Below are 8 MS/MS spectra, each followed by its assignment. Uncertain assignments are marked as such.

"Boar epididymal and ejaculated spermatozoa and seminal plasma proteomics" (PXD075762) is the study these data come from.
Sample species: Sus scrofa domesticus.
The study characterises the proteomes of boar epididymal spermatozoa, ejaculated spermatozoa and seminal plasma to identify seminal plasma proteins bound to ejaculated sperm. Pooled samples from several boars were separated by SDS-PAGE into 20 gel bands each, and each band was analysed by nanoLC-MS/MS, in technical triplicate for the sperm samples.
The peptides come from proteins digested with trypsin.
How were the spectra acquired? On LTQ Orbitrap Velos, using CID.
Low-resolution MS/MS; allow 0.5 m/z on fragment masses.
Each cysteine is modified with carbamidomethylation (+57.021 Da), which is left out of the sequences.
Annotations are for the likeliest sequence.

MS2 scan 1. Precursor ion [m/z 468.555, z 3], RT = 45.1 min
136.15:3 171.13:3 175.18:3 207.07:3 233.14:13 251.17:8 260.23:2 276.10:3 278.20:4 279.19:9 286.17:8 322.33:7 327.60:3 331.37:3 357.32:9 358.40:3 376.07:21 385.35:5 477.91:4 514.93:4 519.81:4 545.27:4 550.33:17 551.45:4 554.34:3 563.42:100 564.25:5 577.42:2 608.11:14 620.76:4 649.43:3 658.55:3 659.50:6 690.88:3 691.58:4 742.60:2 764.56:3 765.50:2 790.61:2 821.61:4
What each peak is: y_1+ +R at 175.18, y_3+ +VG at 331.37, y_8++ at 514.93, y_9++ +P at 563.42, b_2+ +YN[Deamidated] at 279.19, a_2+ at 251.17, b_3+ or y_9+++ at 376.07
Potential peptides: {"YN[Deamidated]PTWHCIVGR": "probable, 85%"}
Mods: deamidation on N2

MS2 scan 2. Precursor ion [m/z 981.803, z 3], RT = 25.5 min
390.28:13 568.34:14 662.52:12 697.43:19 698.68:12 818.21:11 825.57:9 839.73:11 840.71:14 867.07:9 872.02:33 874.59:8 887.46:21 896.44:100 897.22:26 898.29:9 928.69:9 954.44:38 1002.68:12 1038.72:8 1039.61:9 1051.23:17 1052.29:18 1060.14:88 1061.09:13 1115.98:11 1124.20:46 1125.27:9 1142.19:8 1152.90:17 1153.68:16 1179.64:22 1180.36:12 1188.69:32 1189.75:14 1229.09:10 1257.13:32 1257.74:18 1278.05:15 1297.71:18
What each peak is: y_4+ at 390.28, y_18++ at 896.44, y_19++ +D at 954.44, y_21++ +PD at 1060.14, y_22++ +K at 1124.20, y_23++ +E at 1188.69, y_24++ +H at 1257.13, b_5+ at 568.34, b_6+ +E at 697.43, b_7+ +K at 825.57, b_24++ at 1278.05, y_9-H2O+ at 874.59, y_20-H2O++ at 1002.68, y_21-H2O++ at 1051.23, y_23-H2O++ at 1179.64, y_25-H2O++ at 1297.71
Potential peptides: {"TMVVHEKPDDLGRGGNEESTKTGN[Deamidated]AGSR": "possible, 45%", "TMVVHEKPDDLGRGGN[Deamidated]EESTKTGNAGSR": "possible, 40%"}

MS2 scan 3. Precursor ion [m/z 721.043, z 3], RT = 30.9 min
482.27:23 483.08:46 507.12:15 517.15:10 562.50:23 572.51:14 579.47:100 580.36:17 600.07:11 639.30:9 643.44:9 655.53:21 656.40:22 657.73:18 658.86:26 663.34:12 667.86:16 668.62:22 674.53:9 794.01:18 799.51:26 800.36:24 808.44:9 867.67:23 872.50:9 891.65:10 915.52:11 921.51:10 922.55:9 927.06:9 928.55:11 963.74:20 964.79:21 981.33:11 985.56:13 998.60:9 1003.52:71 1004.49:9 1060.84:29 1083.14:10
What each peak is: y_6+ at 655.53, y_9+ +PPN at 963.74, y_10+ +P at 1060.84, y_11++ +P at 579.47, b_6+ at 674.53, b_9+ +EIS at 1003.52, b_6-H2O+ at 656.40, b_9-H2O+ at 985.56, b_9+ M+1 at 1004.49
Potential peptides: {"ADSREDEISPPPPNPVVKGR as its M+1 isotope": "probable, 85%"}
Mods: none

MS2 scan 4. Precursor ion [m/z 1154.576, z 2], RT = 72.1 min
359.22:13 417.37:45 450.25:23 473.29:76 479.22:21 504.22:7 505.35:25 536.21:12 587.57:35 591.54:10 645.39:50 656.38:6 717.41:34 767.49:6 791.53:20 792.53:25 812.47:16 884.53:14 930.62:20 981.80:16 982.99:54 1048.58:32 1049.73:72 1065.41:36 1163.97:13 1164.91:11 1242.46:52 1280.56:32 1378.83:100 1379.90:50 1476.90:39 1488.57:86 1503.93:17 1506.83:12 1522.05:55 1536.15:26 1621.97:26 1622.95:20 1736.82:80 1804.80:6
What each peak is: y_4+ at 504.22, y_5+ +S at 591.54, y_7+ +LS at 791.53, y_10+ +GSL at 1048.58, y_11+ +D at 1163.97, y_13+ +SQ at 1378.83, y_16+ +SGV at 1621.97, y_17+ +N[Deamidated] at 1736.82, y_19++ +EV at 982.99, b_4+ at 473.29, b_9+ at 930.62, b_18+ at 1804.80, y_11+ M+1 at 1164.91, y_13+ M+1 at 1379.90, y_16+ M+1 at 1622.95
Potential peptides: {"VEDEVN[Deamidated]SGVSQDGSLLSSPFLK": "possible, 55%", "VEDEVNSGVSQ[Deamidated]DGSLLSSPFLK": "unlikely, 15%", "VEDEVNSGVSQDGSLLSSPFLK as its M+1 isotope": "unlikely, 15%"}

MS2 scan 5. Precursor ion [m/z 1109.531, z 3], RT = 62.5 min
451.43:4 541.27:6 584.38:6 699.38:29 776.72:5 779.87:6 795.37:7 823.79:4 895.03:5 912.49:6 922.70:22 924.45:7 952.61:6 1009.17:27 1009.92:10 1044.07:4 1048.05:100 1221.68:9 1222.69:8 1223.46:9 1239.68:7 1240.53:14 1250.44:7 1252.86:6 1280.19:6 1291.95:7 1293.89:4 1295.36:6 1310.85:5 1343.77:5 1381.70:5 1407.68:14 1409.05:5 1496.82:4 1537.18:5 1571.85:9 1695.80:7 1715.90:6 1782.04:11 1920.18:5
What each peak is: y_7+ at 922.70, y_10+ +PGY at 1239.68, y_11+ +A at 1310.85, y_12+ +P at 1407.68, y_17+ at 1920.18, y_24++ at 1343.77, b_20++ at 1044.07, y_22++ or y_10-H2O+ at 1221.68
Potential peptides: {"NAPPFLEDPSQLPPKEGTPAPGYPSYQQYH as its M+1 isotope": "probable, 90%"}
Mods: none

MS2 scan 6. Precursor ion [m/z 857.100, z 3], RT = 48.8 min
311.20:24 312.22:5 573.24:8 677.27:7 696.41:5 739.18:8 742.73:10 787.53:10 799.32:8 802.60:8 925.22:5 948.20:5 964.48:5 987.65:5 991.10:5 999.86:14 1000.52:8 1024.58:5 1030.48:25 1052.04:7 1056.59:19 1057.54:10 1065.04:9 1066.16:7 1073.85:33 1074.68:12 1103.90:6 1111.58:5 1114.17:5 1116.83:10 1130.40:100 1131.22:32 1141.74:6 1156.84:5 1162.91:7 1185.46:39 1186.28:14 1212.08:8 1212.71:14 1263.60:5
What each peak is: y_2+ +YE at 311.20, y_17++ at 999.86, y_18++ +N at 1056.59, y_19+++ +L at 742.73, y_20++ +G at 1141.74, y_21++ +S at 1185.46, b_16+++ at 573.24, b_20++ at 1073.85, b_21++ +L at 1130.40, b_18-H2O++ at 964.48
Potential peptides: {"VTSGLNPSIQKASNYRN[Deamidated]NTVLYE": "unlikely, 20%", "VTSGLNPSIQKASNYRNN[Deamidated]TVLYE": "unlikely, 20%", "VTSGLNPSIQKASN[Deamidated]YRNNTVLYE": "unlikely, 15%", "VTSGLN[Deamidated]PSIQKASNYRNNTVLYE": "unlikely, 15%"}

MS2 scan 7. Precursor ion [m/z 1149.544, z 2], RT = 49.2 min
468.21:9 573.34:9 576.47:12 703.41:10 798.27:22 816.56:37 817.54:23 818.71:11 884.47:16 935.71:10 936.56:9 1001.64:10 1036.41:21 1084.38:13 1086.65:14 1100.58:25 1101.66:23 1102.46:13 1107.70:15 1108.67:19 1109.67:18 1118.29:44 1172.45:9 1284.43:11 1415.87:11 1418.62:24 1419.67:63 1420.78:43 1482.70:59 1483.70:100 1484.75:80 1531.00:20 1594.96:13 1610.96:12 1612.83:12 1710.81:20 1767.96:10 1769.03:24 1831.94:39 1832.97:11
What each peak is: y_7+ at 884.47, y_9+ +TD at 1100.58, y_11+ +LA at 1284.43, y_13+ +PT at 1482.70, y_14+ +Q at 1610.96, b_5+ at 468.21, b_8+ +GYQ at 816.56, y_6-H2O+ at 703.41, b_8+ M+1 at 817.54
Potential peptides: {"IPSAVGYQPTLATDM[Dioxidation]GTMQER": "unlikely, 30%", "IPSAVGYQPTLATDMGTM[Dioxidation]QER": "unlikely, 5%"}

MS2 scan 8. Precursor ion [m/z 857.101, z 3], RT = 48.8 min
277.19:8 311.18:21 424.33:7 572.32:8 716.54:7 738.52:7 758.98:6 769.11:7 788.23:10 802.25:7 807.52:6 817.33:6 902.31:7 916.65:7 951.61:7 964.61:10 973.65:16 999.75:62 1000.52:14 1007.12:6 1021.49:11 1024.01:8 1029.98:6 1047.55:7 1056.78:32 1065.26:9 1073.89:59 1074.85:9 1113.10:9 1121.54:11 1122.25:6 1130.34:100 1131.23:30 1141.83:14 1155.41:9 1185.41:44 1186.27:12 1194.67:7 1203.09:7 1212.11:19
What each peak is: y_2+ +YE at 311.18, y_3+ +L at 424.33, y_17++ at 999.75, y_18++ +N at 1056.78, y_19++ +L at 1113.10, y_20++ +G at 1141.83, y_21++ +S at 1185.41, b_6+ at 572.32, b_17++ at 916.65, b_18++ +N at 973.65, b_19++ +T at 1024.01, b_20++ +V at 1073.89, b_21++ +L at 1130.34, b_22++ +Y at 1212.11, y_9-NH3+ at 1155.41, y_18-H2O++ at 1047.55, b_18-H2O++ at 964.61, b_21-NH3++ or b_21-H2O++ at 1121.54
Potential peptides: {"VTSGLNPSIQKASNYRN[Deamidated]NTVLYE": "unlikely, 30%", "VTSGLNPSIQKASNYRNN[Deamidated]TVLYE": "unlikely, 25%", "VTSGLNPSIQKASN[Deamidated]YRNNTVLYE": "unlikely, 25%", "VTSGLNPSIQ[Deamidated]KASNYRNNTVLYE": "unlikely, 15%"}